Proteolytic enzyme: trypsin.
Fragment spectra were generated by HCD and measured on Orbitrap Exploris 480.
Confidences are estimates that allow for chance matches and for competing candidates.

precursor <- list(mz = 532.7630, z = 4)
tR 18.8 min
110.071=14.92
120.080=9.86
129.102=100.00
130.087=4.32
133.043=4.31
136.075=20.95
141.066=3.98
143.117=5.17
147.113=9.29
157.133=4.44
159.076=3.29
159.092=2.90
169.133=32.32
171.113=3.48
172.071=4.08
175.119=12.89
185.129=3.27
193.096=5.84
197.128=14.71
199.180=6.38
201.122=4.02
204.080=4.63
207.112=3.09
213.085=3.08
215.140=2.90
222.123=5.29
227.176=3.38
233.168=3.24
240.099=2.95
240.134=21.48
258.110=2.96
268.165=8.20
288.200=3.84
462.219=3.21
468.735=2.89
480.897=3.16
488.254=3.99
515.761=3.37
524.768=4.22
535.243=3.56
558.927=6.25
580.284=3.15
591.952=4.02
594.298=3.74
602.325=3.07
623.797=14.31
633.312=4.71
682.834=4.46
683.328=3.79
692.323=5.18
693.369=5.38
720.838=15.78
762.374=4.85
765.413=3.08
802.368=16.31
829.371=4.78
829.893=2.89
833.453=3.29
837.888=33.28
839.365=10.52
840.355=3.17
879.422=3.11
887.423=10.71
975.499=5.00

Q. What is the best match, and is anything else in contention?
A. EKPVAYGHSEEAWAQNRR - 99%

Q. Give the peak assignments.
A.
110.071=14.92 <immonium H>
120.080=9.86 <unassigned>
129.102=100.00 <unassigned>
130.087=4.32 <unassigned>
133.043=4.31 <unassigned>
136.075=20.95 <immonium Y>
141.066=3.98 <unassigned>
143.117=5.17 <unassigned>
147.113=9.29 <unassigned>
157.133=4.44 <unassigned>
159.076=3.29 <unassigned>
159.092=2.90 <immonium W>
169.133=32.32 <unassigned>
171.113=3.48 <unassigned>
172.071=4.08 <unassigned>
175.119=12.89 <y1>
185.129=3.27 <unassigned>
193.096=5.84 <unassigned>
197.128=14.71 <unassigned>
199.180=6.38 <unassigned>
201.122=4.02 <unassigned>
204.080=4.63 <unassigned>
207.112=3.09 <unassigned>
213.085=3.08 <unassigned>
215.140=2.90 <unassigned>
222.123=5.29 <unassigned>
227.176=3.38 <unassigned>
233.168=3.24 <unassigned>
240.099=2.95 <unassigned>
240.134=21.48 <b2-H2O>
258.110=2.96 <unassigned>
268.165=8.20 <int. PVA>
288.200=3.84 <unassigned>
462.219=3.21 <unassigned>
468.735=2.89 <unassigned>
480.897=3.16 <y12+++>
488.254=3.99 <unassigned>
515.761=3.37 <y8++>
524.768=4.22 <unassigned>
535.243=3.56 <y13+++>
558.927=6.25 <y14+++>
580.284=3.15 <y9++>
591.952=4.02 <y15+++>
594.298=3.74 <unassigned>
602.325=3.07 <unassigned>
623.797=14.31 <y10++>
633.312=4.71 <unassigned>
682.834=4.46 <unassigned>
683.328=3.79 <y11-H2O++>
692.323=5.18 <y11++>
693.369=5.38 <unassigned>
720.838=15.78 <y12++>
762.374=4.85 <unassigned>
765.413=3.08 <unassigned>
802.368=16.31 <y13++>
829.371=4.78 <y14-NH3++>
829.893=2.89 <unassigned>
833.453=3.29 <unassigned>
837.888=33.28 <y14++>
839.365=10.52 <unassigned>
840.355=3.17 <unassigned>
879.422=3.11 <unassigned>
887.423=10.71 <y15++>
975.499=5.00 <unassigned>

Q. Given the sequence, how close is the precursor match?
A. Theoretical m/z 532.7634; mass error -0.8 ppm.

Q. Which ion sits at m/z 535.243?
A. That peak, m/z 535.243, is y13+++: the last 13 residues (YGHSEEAWAQNRR), charge 3+.